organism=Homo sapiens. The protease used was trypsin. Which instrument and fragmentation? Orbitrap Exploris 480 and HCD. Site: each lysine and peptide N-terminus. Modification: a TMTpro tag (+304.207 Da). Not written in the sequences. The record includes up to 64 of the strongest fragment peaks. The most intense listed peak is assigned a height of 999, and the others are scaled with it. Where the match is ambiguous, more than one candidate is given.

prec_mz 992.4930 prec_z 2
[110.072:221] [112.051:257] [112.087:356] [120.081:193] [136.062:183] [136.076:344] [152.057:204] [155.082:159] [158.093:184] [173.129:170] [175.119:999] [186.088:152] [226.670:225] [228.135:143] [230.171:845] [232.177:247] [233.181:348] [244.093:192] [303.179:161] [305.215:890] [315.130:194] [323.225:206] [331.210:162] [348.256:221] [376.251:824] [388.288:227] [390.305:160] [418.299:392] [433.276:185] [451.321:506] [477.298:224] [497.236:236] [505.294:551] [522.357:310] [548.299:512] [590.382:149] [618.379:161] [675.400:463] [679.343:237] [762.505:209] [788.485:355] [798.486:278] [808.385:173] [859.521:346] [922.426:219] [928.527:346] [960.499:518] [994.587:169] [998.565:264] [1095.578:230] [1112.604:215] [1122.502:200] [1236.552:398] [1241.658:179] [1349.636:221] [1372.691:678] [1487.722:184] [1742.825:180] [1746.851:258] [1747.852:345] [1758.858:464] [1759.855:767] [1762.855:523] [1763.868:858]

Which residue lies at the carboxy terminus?
Arginine (R)

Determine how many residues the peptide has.
Length: 15 residues.

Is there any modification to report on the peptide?
Yes. Modification list: oxidation on M14.

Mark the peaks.
ion	m/z
y1	175.119
b1	376.251
b2	433.276
b3	548.299
b4	679.343
b5	808.385
b6	922.426
b8	1122.502
b9	1236.552
b10	1349.636
y1-17	158.093
y7-64	798.486
y9-64	998.565
y10-64	1112.604
y11-64	1241.658
y12-64	1372.691
y13-64	1487.722
a1	348.256
precursor-64^2	960.499
int. ENA	315.130
imm. R-17	112.087
cleaved tag	305.215

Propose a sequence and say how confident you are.
1. AGDMENAENILTVM(ox)R (0.99)